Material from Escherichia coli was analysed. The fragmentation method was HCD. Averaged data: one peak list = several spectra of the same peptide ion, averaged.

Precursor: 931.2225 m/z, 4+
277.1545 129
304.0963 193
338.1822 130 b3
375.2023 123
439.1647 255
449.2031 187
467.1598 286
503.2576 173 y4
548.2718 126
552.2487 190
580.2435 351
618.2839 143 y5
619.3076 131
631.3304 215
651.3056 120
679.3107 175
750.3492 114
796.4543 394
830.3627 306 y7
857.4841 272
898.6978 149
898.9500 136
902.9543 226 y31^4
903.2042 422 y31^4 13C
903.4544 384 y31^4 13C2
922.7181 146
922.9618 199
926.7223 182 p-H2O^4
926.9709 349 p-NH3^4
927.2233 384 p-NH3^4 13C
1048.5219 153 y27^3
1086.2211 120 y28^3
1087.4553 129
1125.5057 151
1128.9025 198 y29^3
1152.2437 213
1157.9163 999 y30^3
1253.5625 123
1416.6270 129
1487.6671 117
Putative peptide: LHSQLNYSSLRELYAVANREPVTIHPDDAQER
Reliability: 60%